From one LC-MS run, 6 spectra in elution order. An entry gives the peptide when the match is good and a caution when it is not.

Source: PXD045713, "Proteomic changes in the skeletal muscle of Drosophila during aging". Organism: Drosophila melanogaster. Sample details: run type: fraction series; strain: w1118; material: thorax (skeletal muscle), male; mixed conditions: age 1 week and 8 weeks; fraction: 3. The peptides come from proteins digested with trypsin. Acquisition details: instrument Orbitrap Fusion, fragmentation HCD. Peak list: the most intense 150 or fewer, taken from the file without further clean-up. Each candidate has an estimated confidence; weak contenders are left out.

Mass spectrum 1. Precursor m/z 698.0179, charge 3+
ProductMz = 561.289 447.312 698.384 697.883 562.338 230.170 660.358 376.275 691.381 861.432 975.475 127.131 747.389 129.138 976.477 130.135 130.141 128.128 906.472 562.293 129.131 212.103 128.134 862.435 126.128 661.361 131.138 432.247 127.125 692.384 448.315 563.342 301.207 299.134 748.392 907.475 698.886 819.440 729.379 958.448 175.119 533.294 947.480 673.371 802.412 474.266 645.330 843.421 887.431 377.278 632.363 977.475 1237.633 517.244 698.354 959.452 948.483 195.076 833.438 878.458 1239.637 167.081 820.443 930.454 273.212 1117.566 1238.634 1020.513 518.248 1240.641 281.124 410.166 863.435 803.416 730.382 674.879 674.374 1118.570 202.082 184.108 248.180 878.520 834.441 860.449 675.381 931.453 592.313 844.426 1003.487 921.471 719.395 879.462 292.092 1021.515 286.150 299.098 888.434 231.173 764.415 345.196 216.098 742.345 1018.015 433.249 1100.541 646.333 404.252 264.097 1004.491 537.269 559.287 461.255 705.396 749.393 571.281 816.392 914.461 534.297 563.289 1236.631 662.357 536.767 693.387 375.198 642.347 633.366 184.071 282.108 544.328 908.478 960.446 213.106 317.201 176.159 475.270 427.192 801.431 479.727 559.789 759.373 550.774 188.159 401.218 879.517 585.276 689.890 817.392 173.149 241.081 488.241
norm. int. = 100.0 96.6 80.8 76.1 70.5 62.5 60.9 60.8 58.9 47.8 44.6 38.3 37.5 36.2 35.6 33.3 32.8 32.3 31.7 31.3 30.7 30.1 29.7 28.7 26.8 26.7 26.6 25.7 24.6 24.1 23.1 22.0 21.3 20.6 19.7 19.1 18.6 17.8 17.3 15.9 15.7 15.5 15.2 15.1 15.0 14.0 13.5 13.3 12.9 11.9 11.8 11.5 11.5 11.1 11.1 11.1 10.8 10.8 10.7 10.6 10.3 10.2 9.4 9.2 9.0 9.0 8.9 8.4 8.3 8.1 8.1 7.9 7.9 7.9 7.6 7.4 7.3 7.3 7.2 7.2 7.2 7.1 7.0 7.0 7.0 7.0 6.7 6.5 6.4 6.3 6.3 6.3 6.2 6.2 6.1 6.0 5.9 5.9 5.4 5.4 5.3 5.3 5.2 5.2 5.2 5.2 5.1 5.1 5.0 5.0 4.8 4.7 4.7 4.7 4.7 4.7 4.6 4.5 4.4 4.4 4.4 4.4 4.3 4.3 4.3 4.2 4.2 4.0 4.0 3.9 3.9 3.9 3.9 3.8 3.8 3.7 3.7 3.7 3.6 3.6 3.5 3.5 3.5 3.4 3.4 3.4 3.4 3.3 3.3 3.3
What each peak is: 376.28 (y1), 447.31 (y2), 562.34 (y3), 691.38 (y4), 819.44 (y5), 906.47 (y6), 1020.51 (y7), 1117.57 (y8), 559.29 (y8++), 301.21 (b1), 432.25 (b2), 561.29 (b3), 660.36 (b4), 747.39 (b5), 861.43 (b6), 975.48 (b7), 544.33 (y3-H2O), 673.37 (y4-H2O), 801.43 (y5-H2O), 802.41 (y5-NH3), 401.22 (y5-H2O++), 1003.49 (y7-NH3), 1100.54 (y8-NH3), 550.77 (y8-NH3++), 642.35 (b4-H2O), 729.38 (b5-H2O), 843.42 (b6-H2O), 958.45 (b7-NH3), 273.21 (a1), 404.25 (a2), 533.29 (a3), 632.36 (a4), 719.40 (a5), 833.44 (a6), 947.48 (a7), 184.07 (SN-H2O internal), 184.11 (NP-CO internal), 202.08 (SN internal), 212.10 (NP internal), 216.10 (SQ internal), 281.12 (PNS-H2O internal), 299.13 (PNS internal), 427.19 (PNSQ internal), 230.17 (tag ion), 126.13 (reporter ion), 127.13 (reporter ion), 127.13 (reporter ion), 128.13 (reporter ion), 128.13 (reporter ion), 129.13 (reporter ion), 129.14 (reporter ion), 130.14 (reporter ion), 130.14 (reporter ion), 131.14 (reporter ion), 213.11 (NP internal M+1), 231.17 (tag ion M+1), 377.28 (y1 M+1), 433.25 (b2 M+1), 448.32 (y2 M+1), 534.30 (a3 M+1), 559.79 (y8++ M+1), 562.29 (b3 M+1), 563.34 (y3 M+1), 633.37 (a4 M+1), 661.36 (b4 M+1), 674.37 (y4-H2O M+1), 692.38 (y4 M+1), 693.39 (y4 M+2), 730.38 (b5-H2O M+1), 748.39 (b5 M+1), 749.39 (b5 M+2), 803.42 (y5-NH3 M+1), 820.44 (y5 M+1), 834.44 (a6 M+1), 844.43 (b6-H2O M+1), 862.44 (b6 M+1), 863.44 (b6 M+2), 907.48 (y6 M+1), 908.48 (y6 M+2), 948.48 (a7 M+1), 959.45 (b7-NH3 M+1), 976.48 (b7 M+1), 977.48 (b7 M+2), 1004.49 (y7-NH3 M+1), 1021.52 (y7 M+1), 1118.57 (y8 M+1)
Call: (+229.16)-AMEVSNNPNSQEDAK(+229.16) [very strong]

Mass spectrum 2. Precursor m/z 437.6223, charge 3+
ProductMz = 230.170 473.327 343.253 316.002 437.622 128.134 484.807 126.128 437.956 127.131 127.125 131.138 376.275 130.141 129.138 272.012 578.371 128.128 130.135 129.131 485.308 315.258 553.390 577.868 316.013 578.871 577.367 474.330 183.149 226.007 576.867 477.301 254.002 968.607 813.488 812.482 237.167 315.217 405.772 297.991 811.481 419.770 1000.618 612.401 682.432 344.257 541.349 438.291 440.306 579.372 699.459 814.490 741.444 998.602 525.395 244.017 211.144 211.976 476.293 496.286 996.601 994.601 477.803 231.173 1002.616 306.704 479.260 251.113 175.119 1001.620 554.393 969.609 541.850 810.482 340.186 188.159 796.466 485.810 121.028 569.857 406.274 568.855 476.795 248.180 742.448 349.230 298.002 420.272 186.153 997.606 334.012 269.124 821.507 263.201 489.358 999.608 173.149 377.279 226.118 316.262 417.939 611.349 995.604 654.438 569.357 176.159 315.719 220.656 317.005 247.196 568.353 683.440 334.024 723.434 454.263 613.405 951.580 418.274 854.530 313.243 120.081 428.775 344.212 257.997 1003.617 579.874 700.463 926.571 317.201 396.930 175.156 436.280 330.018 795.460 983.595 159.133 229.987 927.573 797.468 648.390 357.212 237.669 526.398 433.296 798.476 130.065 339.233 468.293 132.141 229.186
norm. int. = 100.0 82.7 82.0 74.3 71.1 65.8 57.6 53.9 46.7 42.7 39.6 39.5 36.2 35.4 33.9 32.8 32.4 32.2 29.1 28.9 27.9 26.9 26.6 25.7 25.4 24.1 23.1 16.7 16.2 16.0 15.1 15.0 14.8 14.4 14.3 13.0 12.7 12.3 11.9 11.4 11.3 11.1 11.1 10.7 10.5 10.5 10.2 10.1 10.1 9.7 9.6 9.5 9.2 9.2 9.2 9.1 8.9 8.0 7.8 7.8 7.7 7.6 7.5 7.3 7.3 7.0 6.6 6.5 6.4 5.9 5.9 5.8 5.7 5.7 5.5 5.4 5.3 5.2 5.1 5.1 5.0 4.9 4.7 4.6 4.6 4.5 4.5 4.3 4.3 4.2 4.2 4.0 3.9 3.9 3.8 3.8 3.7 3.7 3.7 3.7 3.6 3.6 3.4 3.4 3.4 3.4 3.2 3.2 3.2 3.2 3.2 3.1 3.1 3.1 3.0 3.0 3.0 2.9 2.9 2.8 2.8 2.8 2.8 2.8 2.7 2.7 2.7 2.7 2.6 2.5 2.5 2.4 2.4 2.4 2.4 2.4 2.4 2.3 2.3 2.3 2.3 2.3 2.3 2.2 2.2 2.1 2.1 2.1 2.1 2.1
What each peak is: -
Call: no confident match

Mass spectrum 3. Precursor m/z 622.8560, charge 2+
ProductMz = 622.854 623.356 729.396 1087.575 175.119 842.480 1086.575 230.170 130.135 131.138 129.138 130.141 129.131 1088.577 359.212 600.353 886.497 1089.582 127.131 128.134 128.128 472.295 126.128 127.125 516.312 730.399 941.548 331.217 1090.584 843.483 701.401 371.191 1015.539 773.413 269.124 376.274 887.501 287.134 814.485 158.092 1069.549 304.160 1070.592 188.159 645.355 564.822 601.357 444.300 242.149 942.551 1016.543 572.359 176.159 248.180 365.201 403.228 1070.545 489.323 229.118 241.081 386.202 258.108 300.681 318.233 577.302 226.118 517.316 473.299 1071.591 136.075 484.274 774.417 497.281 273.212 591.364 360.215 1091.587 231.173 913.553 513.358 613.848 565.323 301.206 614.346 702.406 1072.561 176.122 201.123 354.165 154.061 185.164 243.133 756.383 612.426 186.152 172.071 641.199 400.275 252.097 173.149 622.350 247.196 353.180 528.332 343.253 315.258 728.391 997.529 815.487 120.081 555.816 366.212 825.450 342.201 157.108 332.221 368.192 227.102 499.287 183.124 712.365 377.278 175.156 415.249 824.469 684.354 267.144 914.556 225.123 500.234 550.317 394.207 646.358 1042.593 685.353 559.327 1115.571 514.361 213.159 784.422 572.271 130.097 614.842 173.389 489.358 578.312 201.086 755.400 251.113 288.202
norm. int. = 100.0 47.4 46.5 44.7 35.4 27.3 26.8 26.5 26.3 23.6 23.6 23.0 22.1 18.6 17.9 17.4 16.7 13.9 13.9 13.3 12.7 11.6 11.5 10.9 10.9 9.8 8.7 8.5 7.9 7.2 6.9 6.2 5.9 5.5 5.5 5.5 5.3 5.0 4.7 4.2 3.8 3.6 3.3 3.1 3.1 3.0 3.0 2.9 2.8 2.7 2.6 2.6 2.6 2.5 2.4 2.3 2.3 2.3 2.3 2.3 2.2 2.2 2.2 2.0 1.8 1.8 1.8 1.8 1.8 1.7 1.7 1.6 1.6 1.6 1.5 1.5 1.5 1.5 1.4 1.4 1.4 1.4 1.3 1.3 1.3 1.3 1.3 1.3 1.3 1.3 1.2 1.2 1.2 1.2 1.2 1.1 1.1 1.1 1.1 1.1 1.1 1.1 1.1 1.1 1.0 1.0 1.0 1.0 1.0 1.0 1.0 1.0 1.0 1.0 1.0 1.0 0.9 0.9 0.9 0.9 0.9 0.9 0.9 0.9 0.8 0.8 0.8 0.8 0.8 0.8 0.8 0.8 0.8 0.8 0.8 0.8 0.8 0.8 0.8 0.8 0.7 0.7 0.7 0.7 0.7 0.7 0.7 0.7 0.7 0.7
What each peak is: 175.12 (y1), 304.16 (y2), 403.23 (y3), 516.31 (y4), 645.36 (y5), 773.41 (y6), 886.50 (y7), 359.21 (b1), 472.30 (b2), 600.35 (b3), 729.40 (b4), 842.48 (b5), 941.55 (b6), 1070.59 (b7), 157.11 (y1-H2O), 158.09 (y1-NH3), 287.13 (y2-NH3), 386.20 (y3-NH3), 499.29 (y4-NH3), 755.40 (y6-H2O), 756.38 (y6-NH3), 712.37 (b4-NH3), 824.47 (b5-H2O), 825.45 (b5-NH3), 331.22 (a1), 444.30 (a2), 572.36 (a3), 701.40 (a4), 814.49 (a5), 913.55 (a6), 1042.59 (a7), 613.85 (prec-H2O++), 622.85 (prec++), 185.16 (LV-CO internal), 201.12 (VE-CO internal), 213.16 (LV internal), 225.12 (EL-H2O internal), 229.12 (VE internal), 242.15 (LQ internal), 243.13 (EL internal), 258.11 (QE internal), 342.20 (ELV internal), 353.18 (LQE-H2O internal), 371.19 (LQE internal), 484.27 (LQEL internal), 230.17 (tag ion), 126.13 (reporter ion), 127.13 (reporter ion), 127.13 (reporter ion), 128.13 (reporter ion), 128.13 (reporter ion), 129.13 (reporter ion), 129.14 (reporter ion), 130.14 (reporter ion), 130.14 (reporter ion), 131.14 (reporter ion), 176.12 (y1 M+1), 231.17 (tag ion M+1), 332.22 (a1 M+1), 360.22 (b1 M+1), 473.30 (b2 M+1), 517.32 (y4 M+1), 601.36 (b3 M+1), 614.35 (prec-H2O++ M+1), 614.84 (prec-H2O++ M+2), 623.36 (prec++ M+1), 646.36 (y5 M+1), 702.41 (a4 M+1), 730.40 (b4 M+1), 774.42 (y6 M+1), 815.49 (a5 M+1), 843.48 (b5 M+1), 887.50 (y7 M+1), 914.56 (a6 M+1), 942.55 (b6 M+1), 1071.59 (b7 M+1)
Call: (+229.16)-ELQELVER [very strong]

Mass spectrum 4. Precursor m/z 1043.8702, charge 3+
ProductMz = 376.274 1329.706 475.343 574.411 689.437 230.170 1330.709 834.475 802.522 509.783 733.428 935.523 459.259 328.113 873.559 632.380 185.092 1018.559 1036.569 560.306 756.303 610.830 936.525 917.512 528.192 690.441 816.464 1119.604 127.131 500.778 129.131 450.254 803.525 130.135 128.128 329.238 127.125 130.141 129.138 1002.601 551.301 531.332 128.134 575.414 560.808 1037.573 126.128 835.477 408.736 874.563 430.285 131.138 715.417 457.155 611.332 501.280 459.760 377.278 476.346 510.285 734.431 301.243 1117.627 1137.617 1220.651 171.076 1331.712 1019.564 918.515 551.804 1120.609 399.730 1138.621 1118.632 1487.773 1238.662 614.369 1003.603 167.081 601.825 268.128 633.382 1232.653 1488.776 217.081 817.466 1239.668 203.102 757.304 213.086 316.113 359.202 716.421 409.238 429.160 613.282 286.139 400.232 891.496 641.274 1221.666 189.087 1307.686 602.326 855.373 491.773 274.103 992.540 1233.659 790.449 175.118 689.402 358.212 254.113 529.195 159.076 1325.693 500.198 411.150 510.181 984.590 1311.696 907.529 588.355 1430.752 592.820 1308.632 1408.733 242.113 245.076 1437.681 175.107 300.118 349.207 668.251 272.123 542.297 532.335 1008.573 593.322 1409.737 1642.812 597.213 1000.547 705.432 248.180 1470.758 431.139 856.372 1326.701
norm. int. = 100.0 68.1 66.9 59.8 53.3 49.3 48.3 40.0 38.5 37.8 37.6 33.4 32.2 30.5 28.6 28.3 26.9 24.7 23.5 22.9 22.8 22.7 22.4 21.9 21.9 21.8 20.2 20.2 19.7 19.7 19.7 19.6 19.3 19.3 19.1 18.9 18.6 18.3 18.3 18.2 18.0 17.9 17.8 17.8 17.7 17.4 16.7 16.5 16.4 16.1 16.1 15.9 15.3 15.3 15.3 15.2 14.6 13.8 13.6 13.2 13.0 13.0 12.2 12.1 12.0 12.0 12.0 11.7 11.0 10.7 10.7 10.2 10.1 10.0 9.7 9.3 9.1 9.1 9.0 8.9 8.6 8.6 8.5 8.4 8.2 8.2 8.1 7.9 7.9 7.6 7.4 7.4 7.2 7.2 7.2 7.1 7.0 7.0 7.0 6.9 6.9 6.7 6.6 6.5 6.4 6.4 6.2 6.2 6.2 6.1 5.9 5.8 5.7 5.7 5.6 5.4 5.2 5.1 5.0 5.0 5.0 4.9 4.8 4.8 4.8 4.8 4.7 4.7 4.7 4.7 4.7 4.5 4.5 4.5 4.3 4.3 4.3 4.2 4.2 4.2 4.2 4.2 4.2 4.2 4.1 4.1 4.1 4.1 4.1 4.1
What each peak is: 376.27 (y1), 475.34 (y2), 574.41 (y3), 689.44 (y4), 802.52 (y5), 873.56 (y6), 1002.60 (y7), 1117.63 (y8), 1232.65 (y9), 1329.71 (y10), 1430.75 (y11), 1487.77 (y12), 329.24 (b1), 430.29 (b2), 531.33 (b3), 632.38 (b4), 733.43 (b5), 834.48 (b6), 935.52 (b7), 1036.57 (b8), 1137.62 (b9), 1238.66 (b10), 1325.69 (b11), 1642.81 (b14), 984.59 (y7-H2O), 1311.70 (y10-H2O), 1470.76 (y12-NH3), 614.37 (b4-H2O), 715.42 (b5-H2O), 816.46 (b6-H2O), 917.51 (b7-H2O), 1018.56 (b8-H2O), 1119.60 (b9-H2O), 1220.65 (b10-H2O), 1307.69 (b11-H2O), 1408.73 (b12-H2O), 301.24 (a1), 705.43 (a5), 907.53 (a7), 1008.57 (a8), 159.08 (GT internal), 171.08 (TS-H2O internal), 175.11 (TT-CO internal), 185.09 (PD-CO internal), 189.09 (TS internal), 203.10 (TT internal), 213.09 (PD internal), 217.08 (SE internal), 245.08 (DE internal), 274.10 (SEG internal), 316.11 (DEA internal), 328.11 (PDD internal), 429.16 (TPDD internal), 431.14 (DDEA internal), 457.16 (PDDE internal), 528.19 (PDDEA internal), 641.27 (PDDEAL internal), 230.17 (tag ion), 126.13 (reporter ion), 127.13 (reporter ion), 127.13 (reporter ion), 128.13 (reporter ion), 128.13 (reporter ion), 129.13 (reporter ion), 129.14 (reporter ion), 130.14 (reporter ion), 130.14 (reporter ion), 131.14 (reporter ion), 377.28 (y1 M+1), 476.35 (y2 M+1), 529.20 (PDDEA internal M+1), 532.34 (b3 M+1), 575.41 (y3 M+1), 633.38 (b4 M+1), 690.44 (y4 M+1), 716.42 (b5-H2O M+1), 734.43 (b5 M+1), 803.53 (y5 M+1), 817.47 (b6-H2O M+1), 835.48 (b6 M+1), 874.56 (y6 M+1), 918.52 (b7-H2O M+1), 936.53 (b7 M+1), 1003.60 (y7 M+1), 1019.56 (b8-H2O M+1), 1037.57 (b8 M+1), 1118.63 (y8 M+1), 1120.61 (b9-H2O M+1), 1138.62 (b9 M+1), 1221.67 (b10-H2O M+1), 1233.66 (y9 M+1), 1239.67 (b10 M+1), 1326.70 (b11 M+1), 1330.71 (y10 M+1), 1331.71 (y10 M+2), 1409.74 (b12-H2O M+1), 1488.78 (y12 M+1)
Call: (+229.16)-VTTTTTTTTTSTSEGTPDDEALDVVK(+229.16) [very strong]

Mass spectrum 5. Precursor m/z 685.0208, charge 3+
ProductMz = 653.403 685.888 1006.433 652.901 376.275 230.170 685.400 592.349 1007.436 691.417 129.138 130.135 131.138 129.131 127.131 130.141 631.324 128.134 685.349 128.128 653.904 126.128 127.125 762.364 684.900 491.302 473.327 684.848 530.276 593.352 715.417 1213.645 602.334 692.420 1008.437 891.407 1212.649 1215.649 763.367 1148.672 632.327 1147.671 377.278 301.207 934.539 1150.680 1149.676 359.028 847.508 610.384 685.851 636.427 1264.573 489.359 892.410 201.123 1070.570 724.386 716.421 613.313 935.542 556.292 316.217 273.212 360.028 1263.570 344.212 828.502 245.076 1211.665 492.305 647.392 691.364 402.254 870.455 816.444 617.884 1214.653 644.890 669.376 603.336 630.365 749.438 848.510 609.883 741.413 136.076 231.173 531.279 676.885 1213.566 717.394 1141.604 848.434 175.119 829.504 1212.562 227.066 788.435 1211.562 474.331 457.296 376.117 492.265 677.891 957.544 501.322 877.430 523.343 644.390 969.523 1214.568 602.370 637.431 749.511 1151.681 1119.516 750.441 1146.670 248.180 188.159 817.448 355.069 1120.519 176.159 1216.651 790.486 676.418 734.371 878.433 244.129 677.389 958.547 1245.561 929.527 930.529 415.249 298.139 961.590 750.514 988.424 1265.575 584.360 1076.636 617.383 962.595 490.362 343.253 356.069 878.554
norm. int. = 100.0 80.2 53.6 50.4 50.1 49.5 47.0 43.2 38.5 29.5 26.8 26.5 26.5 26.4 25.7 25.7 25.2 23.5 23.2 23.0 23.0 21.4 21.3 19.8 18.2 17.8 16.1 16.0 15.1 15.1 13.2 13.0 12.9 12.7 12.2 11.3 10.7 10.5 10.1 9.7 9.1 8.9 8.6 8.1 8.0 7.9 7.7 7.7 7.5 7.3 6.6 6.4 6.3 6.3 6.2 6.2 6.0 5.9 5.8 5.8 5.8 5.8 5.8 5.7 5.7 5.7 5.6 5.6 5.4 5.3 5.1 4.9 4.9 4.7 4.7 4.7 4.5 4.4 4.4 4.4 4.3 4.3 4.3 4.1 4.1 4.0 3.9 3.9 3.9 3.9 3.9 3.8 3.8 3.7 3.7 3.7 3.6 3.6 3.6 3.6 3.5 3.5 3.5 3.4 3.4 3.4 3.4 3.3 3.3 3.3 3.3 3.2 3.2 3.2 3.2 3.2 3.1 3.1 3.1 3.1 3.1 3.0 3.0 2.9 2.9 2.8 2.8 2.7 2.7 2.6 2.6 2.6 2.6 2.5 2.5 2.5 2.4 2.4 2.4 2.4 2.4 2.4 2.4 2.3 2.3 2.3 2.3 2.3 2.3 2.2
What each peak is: 376.28 (y1), 491.30 (y2), 592.35 (y3), 691.42 (y4), 790.49 (y5), 847.51 (y6), 934.54 (y7), 301.21 (b1), 415.25 (b2), 530.28 (b3), 631.32 (b4), 762.36 (b5), 891.41 (b6), 1006.43 (b7), 1119.52 (b8), 1263.57 (b10), 613.31 (b4-H2O), 988.42 (b7-H2O), 1245.56 (b10-H2O), 273.21 (a1), 734.37 (a5), 244.13 (SGV internal), 376.12 (MED internal), 230.17 (tag ion), 126.13 (reporter ion), 127.13 (reporter ion), 127.13 (reporter ion), 128.13 (reporter ion), 128.13 (reporter ion), 129.13 (reporter ion), 129.14 (reporter ion), 130.14 (reporter ion), 130.14 (reporter ion), 131.14 (reporter ion), 231.17 (tag ion M+1), 377.28 (y1 M+1), 492.31 (y2 M+1), 531.28 (b3 M+1), 593.35 (y3 M+1), 632.33 (b4 M+1), 692.42 (y4 M+1), 763.37 (b5 M+1), 848.51 (y6 M+1), 892.41 (b6 M+1), 935.54 (y7 M+1), 1007.44 (b7 M+1), 1008.44 (b7 M+2), 1120.52 (b8 M+1), 1264.57 (b10 M+1), 1265.58 (b10 M+2)
Call: (+229.16)-ANDTMEDISGVVTDK(+229.16) [very strong]

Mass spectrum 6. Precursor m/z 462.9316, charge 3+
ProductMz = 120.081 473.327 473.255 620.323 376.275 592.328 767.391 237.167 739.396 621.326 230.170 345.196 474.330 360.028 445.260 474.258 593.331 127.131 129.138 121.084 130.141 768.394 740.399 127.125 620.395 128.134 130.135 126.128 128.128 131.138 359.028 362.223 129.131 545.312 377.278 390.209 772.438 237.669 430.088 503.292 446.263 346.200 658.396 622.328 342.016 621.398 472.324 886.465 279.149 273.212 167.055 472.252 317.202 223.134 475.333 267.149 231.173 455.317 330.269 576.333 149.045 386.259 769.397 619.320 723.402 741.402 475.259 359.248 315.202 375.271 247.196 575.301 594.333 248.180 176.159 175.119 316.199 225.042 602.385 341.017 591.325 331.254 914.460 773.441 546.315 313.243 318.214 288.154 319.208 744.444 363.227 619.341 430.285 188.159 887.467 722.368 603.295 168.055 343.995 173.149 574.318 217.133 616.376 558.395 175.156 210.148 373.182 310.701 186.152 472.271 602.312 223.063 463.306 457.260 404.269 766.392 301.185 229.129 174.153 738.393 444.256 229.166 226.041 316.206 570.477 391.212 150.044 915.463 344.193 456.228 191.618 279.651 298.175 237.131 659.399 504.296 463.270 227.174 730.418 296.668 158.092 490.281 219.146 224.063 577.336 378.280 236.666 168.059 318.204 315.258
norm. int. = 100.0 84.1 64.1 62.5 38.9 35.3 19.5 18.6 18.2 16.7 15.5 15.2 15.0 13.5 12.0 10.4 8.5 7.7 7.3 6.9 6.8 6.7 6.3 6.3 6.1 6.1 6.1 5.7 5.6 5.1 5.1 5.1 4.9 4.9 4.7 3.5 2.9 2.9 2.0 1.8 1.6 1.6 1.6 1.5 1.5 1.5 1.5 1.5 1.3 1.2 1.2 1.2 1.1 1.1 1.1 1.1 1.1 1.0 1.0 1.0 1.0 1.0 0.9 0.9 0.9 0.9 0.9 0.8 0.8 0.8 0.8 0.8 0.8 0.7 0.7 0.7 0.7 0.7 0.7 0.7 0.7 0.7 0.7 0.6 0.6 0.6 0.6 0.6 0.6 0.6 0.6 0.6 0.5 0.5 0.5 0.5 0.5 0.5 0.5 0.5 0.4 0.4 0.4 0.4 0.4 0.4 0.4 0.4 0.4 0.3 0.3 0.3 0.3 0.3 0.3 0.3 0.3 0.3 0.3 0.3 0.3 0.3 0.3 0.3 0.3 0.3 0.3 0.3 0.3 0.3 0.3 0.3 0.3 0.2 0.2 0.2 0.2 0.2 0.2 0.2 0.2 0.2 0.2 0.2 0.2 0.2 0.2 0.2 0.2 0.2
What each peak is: 376.28 (y1), 473.33 (y2), 237.17 (y2++), 620.40 (y3), 310.70 (y3++), 345.20 (b1), 473.26 (b2), 620.32 (b3), 767.39 (b4), 914.46 (b5), 359.25 (y1-NH3), 455.32 (y2-H2O), 602.39 (y3-H2O), 456.23 (b2-NH3), 602.31 (b3-H2O), 603.30 (b3-NH3), 317.20 (a1), 445.26 (a2), 592.33 (a3), 739.40 (a4), 886.47 (a5), 457.26 (prec-NH3+++), 120.08 (F immonium), 230.17 (tag ion), 126.13 (reporter ion), 127.13 (reporter ion), 127.13 (reporter ion), 128.13 (reporter ion), 128.13 (reporter ion), 129.13 (reporter ion), 129.14 (reporter ion), 130.14 (reporter ion), 130.14 (reporter ion), 131.14 (reporter ion), 121.08 (F immonium M+1), 231.17 (tag ion M+1), 237.67 (y2++ M+1), 318.20 (a1 M+1), 346.20 (b1 M+1), 377.28 (y1 M+1), 378.28 (y1 M+2), 446.26 (a2 M+1), 474.26 (b2 M+1), 474.33 (y2 M+1), 475.26 (b2 M+2), 475.33 (y2 M+2), 593.33 (a3 M+1), 594.33 (a3 M+2), 621.33 (b3 M+1), 621.40 (y3 M+1), 622.33 (b3 M+2), 740.40 (a4 M+1), 741.40 (a4 M+2), 768.39 (b4 M+1), 769.40 (b4 M+2), 887.47 (a5 M+1), 915.46 (b5 M+1)
Call: (+229.16)-DQFFFPK(+229.16) [strong]